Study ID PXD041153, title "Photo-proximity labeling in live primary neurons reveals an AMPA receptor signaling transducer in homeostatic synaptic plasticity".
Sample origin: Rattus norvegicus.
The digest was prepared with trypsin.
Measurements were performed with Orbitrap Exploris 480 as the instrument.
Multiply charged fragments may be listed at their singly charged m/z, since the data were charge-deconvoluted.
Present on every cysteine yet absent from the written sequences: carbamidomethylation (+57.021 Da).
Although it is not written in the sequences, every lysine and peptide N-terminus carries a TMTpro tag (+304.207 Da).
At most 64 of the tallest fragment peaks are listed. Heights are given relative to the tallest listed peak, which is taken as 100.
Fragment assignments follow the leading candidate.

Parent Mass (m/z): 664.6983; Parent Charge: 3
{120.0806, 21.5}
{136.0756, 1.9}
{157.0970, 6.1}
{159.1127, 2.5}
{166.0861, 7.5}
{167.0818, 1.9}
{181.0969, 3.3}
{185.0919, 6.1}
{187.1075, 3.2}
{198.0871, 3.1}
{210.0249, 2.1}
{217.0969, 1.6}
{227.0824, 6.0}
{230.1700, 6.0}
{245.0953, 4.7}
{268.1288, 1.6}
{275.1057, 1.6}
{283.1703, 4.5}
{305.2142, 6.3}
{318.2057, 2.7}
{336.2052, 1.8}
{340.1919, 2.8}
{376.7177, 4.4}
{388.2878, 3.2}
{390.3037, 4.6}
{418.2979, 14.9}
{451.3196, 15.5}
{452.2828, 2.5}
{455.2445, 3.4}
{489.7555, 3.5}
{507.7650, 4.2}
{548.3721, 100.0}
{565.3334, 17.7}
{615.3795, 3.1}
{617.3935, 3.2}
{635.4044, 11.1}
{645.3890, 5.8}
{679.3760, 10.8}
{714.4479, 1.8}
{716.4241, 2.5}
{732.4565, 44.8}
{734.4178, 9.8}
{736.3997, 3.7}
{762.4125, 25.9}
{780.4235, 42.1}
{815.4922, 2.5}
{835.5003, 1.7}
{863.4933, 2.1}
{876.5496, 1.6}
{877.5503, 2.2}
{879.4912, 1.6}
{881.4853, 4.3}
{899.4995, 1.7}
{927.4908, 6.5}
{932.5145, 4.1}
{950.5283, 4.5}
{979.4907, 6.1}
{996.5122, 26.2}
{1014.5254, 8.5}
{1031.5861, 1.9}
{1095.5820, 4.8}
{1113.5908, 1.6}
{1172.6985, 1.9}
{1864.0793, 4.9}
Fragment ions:
m/z 120.0806: imm(F)
m/z 157.0970: int. PS-CO
m/z 159.1127: int. SV-CO
m/z 167.0818: int. PS-H2O
m/z 185.0919: int. PS
m/z 187.1075: int. SV
m/z 245.0953: int. M[Oxidation]P
m/z 305.2142: tag ion
m/z 318.2057: y3++
m/z 390.3037: a1+
m/z 418.2979: b1+
m/z 451.3196: y1+
m/z 548.3721: y2+
m/z 565.3334: b2+
m/z 615.3795: b3-CH4SO+
m/z 617.3935: y3-H2O+
m/z 635.4044: y3+
m/z 679.3760: b3+
m/z 714.4479: y4-H2O+
m/z 716.4241: b4-CH4SO+
m/z 732.4565: y4+
m/z 762.4125: b4-H2O+
m/z 780.4235: b4+
m/z 815.4922: y5-CH4SO+
m/z 863.4933: b5-CH4SO+
m/z 879.4912: y5+
m/z 899.4995: a5+
m/z 927.4908: b5+
m/z 950.5283: b6-CH4SO+
m/z 996.5122: b6-H2O+
m/z 1014.5254: b6+
m/z 1095.5820: b7-H2O+
m/z 1113.5908: b7+
Candidate peptides:
1) IM[Oxidation]NTFSVM[Oxidation]PSPK	near certain
Formula: C76[13C]14H148N16[15N]4O25S2
Precursor error: +0.7 ppm
Intensity explained: 79%
Bonds covered: 11 of 11
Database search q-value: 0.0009
Measured neutral mass: 1991.073 Da
Stretches of unproven order: none